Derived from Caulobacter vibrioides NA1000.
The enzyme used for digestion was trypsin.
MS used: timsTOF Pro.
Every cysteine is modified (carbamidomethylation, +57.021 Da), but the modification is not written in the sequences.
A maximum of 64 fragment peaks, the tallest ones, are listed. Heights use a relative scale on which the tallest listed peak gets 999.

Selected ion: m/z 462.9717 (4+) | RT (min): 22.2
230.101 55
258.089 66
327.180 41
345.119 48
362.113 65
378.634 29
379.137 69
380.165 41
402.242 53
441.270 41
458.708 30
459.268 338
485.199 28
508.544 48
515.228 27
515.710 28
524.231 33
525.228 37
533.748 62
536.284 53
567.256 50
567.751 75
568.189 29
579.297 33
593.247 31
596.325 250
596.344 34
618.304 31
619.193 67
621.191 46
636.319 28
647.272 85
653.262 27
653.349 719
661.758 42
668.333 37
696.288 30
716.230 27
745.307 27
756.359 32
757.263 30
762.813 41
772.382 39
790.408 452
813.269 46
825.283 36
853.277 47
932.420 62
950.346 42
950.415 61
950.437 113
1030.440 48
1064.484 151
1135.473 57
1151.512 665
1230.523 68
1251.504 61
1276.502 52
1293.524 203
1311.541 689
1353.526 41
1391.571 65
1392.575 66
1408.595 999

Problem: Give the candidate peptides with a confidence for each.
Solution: LVLDPCSNCHGHGQVR [0.99]

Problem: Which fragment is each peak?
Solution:
402.24  y3
459.27  y4
596.33  y5
653.35  y6
327.18  y6^2+
790.41  y7
950.44  y8
1064.48  y9
1151.51  y10
1311.54  y11
1408.60  y12
508.54  y13^3+
441.27  b4
579.30  y5-NH3
636.32  y6-NH3
524.23  y9-NH3^2+
567.26  y10-H2O^2+
567.75  y10-NH3^2+
1293.52  y11-H2O
647.27  y11-H2O^2+
1391.57  y12-NH3
696.29  y12-NH3^2+
458.71  parent-NH3^4+
258.09  internal PC
362.11  internal CSN
380.17  internal GHGQ
619.19  internal PCSNC
1392.58  y12-NH3 isotope

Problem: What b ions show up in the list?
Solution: b4.

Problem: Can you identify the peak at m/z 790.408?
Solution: The peak at m/z 790.408 is the ion y7, which here means the last 7 residues (HGHGQVR), charge 1+.

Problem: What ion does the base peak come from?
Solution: The ion y12 gives the peak at m/z 1408.595; it corresponds to the last 12 residues (PCSNCHGHGQVR), charge 1+.